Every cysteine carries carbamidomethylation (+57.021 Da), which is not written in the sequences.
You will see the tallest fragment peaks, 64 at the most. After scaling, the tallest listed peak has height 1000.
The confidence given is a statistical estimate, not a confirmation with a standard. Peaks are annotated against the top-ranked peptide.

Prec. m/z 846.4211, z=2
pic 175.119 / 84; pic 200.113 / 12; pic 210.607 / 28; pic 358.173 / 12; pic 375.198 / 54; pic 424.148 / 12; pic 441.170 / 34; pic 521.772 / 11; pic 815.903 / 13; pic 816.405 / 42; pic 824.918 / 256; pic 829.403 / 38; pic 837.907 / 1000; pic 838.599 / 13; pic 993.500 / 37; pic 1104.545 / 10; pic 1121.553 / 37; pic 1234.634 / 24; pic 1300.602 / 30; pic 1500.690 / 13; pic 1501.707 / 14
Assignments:
ion	m/z
y1	175.119
y3	375.198
y8	993.500
y9	1121.553
y10	1234.634
b1	200.113
y3-NH3	358.173
y7-NH3	829.403
y9-NH3	1104.545
b3-NH3	441.170
b8-H2O++	521.772
b10-NH3	1300.602
b12-NH3	1500.690
parent-NH3++	837.907
Rank 1: [Carbamyl]-REELQFTLQEAER
Estimated confidence: strong
Chemical formula: C71H114N22O26
Precursor error: +0.1 ppm
Neutral mass: 1690.828 Da

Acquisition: Enzyme: trypsin. Instrument for these spectra: Q Exactive.